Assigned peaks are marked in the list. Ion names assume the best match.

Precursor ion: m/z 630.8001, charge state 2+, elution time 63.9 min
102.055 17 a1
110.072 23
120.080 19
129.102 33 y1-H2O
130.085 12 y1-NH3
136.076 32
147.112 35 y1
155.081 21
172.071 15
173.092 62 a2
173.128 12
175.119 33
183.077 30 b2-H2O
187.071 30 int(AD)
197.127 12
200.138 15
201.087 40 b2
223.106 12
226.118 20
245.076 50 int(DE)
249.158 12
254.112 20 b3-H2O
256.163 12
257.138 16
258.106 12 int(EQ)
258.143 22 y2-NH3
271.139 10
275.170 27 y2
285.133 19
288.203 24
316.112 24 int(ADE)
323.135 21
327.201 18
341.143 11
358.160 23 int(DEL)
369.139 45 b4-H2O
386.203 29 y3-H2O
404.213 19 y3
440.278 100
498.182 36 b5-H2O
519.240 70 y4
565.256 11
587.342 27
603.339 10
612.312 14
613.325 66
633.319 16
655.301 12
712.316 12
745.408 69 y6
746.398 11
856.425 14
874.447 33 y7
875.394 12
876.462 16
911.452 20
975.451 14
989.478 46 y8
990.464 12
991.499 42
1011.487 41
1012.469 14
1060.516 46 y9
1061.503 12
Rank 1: EAADELLDEQK (secure, 99%)
Modifications: none
Calculated monoisotopic mass: 1259.5881 Da
Mass error: -2.0 ppm
Explained intensity: 50%
Measured neutral mass: 1259.586 Da

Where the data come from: The enzyme used for digestion was trypsin. The peptide ions were fragmented by HCD.